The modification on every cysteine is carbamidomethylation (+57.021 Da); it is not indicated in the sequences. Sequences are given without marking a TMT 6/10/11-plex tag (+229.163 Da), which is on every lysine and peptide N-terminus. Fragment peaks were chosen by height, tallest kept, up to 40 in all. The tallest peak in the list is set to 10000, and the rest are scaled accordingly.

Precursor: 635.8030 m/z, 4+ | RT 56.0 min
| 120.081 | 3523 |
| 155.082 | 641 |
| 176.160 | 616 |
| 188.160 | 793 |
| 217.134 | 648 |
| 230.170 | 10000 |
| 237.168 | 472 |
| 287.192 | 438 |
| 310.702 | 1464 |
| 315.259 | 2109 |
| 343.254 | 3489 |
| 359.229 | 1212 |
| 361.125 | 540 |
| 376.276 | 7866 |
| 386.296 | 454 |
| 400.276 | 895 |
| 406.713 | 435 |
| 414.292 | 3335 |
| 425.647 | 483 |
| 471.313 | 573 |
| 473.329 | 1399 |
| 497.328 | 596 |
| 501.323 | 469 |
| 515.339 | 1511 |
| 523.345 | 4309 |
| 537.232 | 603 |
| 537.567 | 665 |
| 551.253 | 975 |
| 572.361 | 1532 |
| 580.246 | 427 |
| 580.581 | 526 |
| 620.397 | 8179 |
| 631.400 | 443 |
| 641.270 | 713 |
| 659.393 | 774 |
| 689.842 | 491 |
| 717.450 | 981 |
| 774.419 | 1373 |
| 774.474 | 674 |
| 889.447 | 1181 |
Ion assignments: y1 +K 376.276 | y2 +F 523.345 | y3 +P 620.397 | y3++ 310.702 | y4 +P 717.450 | y4++ 359.229 | y5 +G 774.474 | b1 +L 343.254 | b2 +A 414.292 | b3 +T 515.339 | b4 +G 572.361 | b5 +S 659.393 | b6 +D 774.419 | b7 +D 889.447 | b3-H2O 497.328 | a1 315.259 | a2 386.296 | a5 631.400 | internal GP 155.082 | immonium F 120.081 | whole tag 230.170
Best match: LATGSDDNCAAFFEGPPFK with a calcium ion in place of two protons (+37.947 Da) (unlocalised) [90%]
Protein: WD repeat-containing protein 1 (Wdr1, O88342)
Position in protein: 162-180
Neutral mass: 2539.183 Da

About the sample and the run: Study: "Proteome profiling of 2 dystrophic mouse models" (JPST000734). The sample was taken from Mus musculus. Experimental condition: strain: C57BL/6 background; material: tibialis anterior muscle; health: mixed: healthy and Duchenne muscular dystrophy models; time: 80 weeks of age; multiplexed genotypes: wild type, mdx, mdx52 (3 mice each); fraction: IEF fraction 20. enzyme=trypsin. The peptide ions were fragmented by HCD; the mass spectrometer was Q Exactive.